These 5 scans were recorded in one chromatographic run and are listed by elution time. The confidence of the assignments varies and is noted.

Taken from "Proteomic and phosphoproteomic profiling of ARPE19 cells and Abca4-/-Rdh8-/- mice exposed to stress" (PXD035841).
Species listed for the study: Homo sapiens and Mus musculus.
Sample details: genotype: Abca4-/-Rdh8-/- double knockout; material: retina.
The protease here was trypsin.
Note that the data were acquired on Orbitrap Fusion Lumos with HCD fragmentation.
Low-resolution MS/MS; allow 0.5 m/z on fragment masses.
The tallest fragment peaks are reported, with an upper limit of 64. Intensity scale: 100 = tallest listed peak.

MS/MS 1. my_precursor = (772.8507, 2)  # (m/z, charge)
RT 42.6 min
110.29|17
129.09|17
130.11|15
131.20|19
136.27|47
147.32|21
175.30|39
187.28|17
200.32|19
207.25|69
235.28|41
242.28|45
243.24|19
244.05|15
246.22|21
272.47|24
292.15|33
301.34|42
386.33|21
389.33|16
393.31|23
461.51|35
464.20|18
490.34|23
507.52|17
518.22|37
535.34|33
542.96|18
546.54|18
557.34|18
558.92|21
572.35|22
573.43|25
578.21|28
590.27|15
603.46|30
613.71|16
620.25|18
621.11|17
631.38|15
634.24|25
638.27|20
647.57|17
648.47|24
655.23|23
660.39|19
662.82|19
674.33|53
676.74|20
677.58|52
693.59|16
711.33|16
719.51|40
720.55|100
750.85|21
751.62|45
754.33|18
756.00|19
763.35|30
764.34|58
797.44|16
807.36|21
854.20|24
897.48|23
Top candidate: AYGENIGYSEK(+43.01)DR 0.90
Chemical formula: C65H97N19O25; Share of listed intensity explained: 30%
Fragment assignments:
immonium Y 136.27
y1 175.30
a2 207.25
b2 235.28
b3 292.15
a4 393.31
y3 461.51
b5 535.34
y4-NH3 573.43
b6-NH3 631.38
b6 648.47
y5 677.58
prec-H2O^2+ 764.34
y7 897.48

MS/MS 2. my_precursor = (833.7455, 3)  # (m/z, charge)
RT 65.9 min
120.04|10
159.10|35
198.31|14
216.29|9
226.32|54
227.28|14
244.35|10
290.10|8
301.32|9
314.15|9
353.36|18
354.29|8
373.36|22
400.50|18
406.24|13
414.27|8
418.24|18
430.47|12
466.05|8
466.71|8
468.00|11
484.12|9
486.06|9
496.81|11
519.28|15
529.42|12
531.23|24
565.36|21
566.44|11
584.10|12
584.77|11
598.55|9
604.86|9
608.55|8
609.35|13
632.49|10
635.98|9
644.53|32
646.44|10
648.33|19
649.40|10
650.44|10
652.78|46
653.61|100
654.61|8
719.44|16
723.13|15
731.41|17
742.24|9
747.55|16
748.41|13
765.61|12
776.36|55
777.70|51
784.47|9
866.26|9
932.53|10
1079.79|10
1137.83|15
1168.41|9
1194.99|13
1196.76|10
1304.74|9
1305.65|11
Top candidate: TNHLVTVEGGWPQFGVGAEIC(+57.02)AR as its M+1 isotope 0.85 / TNHLVTVEGGWPQ(+0.98)FGVGAEIC(+57.02)AR 0.05
Chemical formula: C110H168N32O33S; Share of listed intensity explained: 28%
Fragment assignments, taking the likeliest candidate:
immonium F 120.04
immonium W 159.10
b2 216.29
y3 406.24
y4 519.28
b5 565.36
b12^2+ 646.44
y5 648.33
y12^2+ 652.78
y6 719.44
b7-H2O 747.55
b7 or y14-H2O^2+ 765.61
y7 776.36
y9 932.53
y12 1304.74

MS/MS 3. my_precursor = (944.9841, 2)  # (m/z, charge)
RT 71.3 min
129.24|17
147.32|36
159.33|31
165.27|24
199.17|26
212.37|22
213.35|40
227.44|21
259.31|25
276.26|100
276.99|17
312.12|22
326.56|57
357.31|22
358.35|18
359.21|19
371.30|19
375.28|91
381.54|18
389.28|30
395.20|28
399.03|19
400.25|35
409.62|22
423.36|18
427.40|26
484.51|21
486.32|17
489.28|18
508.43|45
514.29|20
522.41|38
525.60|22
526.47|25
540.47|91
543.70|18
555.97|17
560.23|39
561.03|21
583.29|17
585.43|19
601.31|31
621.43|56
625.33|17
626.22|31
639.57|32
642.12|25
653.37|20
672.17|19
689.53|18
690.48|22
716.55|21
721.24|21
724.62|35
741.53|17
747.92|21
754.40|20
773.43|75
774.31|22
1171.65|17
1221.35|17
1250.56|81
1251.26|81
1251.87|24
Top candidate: M(+15.99)QVNAEEVVVGDLVEIK as its M+1 isotope 0.50 / M(+15.99)QVN(+0.98)AEEVVVGDLVEIK 0.10
Fragment assignments, taking the likeliest candidate:
y1-H2O 129.24
y1 147.32
b2-NH3 259.31
b2 276.26
b3-H2O 357.31
y3-H2O 371.30
b3 375.28
y3 389.28
y9^2+ 486.32
b4 489.28
b5 560.23
y5 601.31
b6-NH3 672.17
b6 689.53
y6 716.55
y7 773.43
y7 M+1 774.31

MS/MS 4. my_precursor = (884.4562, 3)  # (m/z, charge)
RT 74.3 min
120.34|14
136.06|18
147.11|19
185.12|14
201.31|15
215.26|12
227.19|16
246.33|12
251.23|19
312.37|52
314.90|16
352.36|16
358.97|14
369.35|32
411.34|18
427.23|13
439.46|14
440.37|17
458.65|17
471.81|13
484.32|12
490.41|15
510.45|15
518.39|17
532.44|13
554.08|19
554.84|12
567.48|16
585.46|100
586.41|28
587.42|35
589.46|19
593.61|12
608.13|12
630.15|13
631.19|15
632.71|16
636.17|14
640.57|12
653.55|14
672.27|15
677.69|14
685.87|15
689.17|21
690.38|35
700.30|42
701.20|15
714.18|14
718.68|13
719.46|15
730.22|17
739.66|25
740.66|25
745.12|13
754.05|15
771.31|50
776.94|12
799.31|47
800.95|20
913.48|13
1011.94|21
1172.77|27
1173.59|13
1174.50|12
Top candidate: DYVDHVSQ(+0.98)VEPVDGVVLVDPELVK 0.35 / DYVDHVSQVEPVDGVVLVDPELVK as its M+1 isotope 0.15
Fragment assignments, taking the likeliest candidate:
immonium Y 136.06
y1 147.11
y2 246.33
y5 585.46
y5 M+1 586.41
b10^2+ 587.42
b5 630.15
y6 700.30
y6 M+1 701.20
b14^2+ 771.31
y7 799.31

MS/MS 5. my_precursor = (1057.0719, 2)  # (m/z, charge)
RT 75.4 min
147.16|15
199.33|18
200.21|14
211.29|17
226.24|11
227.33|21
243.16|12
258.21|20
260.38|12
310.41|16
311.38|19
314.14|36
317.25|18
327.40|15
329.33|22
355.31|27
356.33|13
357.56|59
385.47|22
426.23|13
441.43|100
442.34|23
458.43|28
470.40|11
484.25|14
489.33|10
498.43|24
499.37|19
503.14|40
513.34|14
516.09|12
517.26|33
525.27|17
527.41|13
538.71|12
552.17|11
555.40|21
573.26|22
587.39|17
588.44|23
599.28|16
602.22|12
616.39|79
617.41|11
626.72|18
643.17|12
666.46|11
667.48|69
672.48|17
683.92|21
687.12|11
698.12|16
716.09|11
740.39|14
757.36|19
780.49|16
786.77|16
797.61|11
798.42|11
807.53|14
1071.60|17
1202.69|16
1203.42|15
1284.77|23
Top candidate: ILQEAQNLMALTNVDTPLK as its M+1 isotope 0.70 / ILQEAQN(+0.98)LMALTNVDTPLK 0.10 / ILQEAQ(+0.98)NLMALTNVDTPLK 0.05
Fragment assignments, taking the likeliest candidate:
y1 147.16
a2 199.33
b2 227.33
y2 260.38
a3 327.40
b3 355.31
y3 357.56
y4-NH3 441.43
y4-NH3 M+1 442.34
y4 458.43
b4 484.25
a5 or y10-H2O^2+ 527.41
b5 555.40
y5 573.26
b6-NH3 666.46
y6 672.48
b7-NH3 780.49
y7 786.77
b7 797.61
y10 1071.60
y11 1202.69